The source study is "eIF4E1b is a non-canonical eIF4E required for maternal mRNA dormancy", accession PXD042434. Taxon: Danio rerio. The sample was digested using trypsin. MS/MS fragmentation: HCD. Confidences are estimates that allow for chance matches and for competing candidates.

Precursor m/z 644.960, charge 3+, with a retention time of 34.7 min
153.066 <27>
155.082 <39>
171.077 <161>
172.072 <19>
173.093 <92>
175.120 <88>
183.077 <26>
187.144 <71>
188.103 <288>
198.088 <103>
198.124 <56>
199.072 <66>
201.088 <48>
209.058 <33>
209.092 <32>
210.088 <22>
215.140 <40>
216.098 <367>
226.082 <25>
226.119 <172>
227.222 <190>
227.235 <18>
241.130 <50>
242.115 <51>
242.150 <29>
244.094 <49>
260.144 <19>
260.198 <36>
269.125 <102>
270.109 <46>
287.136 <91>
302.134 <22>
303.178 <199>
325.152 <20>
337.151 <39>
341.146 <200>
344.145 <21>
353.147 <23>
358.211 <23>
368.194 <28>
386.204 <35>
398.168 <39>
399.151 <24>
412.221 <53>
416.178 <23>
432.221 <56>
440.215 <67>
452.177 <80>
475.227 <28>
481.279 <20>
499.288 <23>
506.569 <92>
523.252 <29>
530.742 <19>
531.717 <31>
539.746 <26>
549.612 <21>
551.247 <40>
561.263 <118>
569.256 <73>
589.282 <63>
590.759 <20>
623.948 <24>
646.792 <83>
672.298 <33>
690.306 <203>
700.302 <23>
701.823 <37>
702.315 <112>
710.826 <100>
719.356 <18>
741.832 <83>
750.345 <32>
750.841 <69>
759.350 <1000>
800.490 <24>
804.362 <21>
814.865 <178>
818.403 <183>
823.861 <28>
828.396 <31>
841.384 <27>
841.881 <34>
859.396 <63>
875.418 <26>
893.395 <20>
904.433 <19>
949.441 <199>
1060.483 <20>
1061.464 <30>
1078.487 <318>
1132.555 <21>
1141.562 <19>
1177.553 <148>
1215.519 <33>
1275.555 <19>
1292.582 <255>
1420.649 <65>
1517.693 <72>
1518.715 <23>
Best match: NTAEPQDVEMKEEEQR
How sure: 99%
Modified residues: none
Formula: C77H125N23O33S
Calculated monoisotopic mass: 1931.8531 Da
Matched intensity: 76%
Bonds covered: 14 of 15
Observed mass: 1931.858 Da
Order not shown by the fragments: N1-T2
Peak assignments: 155.082 = internal TA-H2O, 173.093 = internal TA, 175.120 = y1, 183.077 = internal AE-H2O, 188.103 = a2, 198.088 = b2-H2O, 198.124 = internal PQ-CO, 199.072 = b2-NH3, 201.088 = internal AE, 216.098 = b2, 226.119 = internal PQ, 244.094 = internal QD, 260.144 = internal MK, 269.125 = b3-H2O, 270.109 = b3-NH3, 287.136 = b3, 302.134 = internal TAE, 303.178 = y2, 341.146 = internal PQD, 344.145 = internal DVE, 398.168 = b4-H2O, 399.151 = b4-NH3, 416.178 = b4, 432.221 = y3, 440.215 = internal PQDV, 475.227 = y7++, 530.742 = y8-H2O++, 539.746 = y8++, 561.263 = y4, 569.256 = internal PQDVE, 589.282 = y9++, 646.792 = y10++, 672.298 = y5-H2O, 690.306 = y5, 700.302 = internal PQDVEM, 701.823 = y11-H2O++, 702.315 = y11-NH3++, 710.826 = y11++, 750.345 = y12-H2O++, 750.841 = y12-NH3++, 759.350 = y12++, 814.865 = y13-H2O++, 818.403 = y6, 859.396 = y14++, 949.441 = y7, 1060.483 = y8-H2O, 1061.464 = y8-NH3, 1078.487 = y8, 1177.553 = y9, 1275.555 = y10-NH3, 1292.582 = y10, 1420.649 = y11, 1517.693 = y12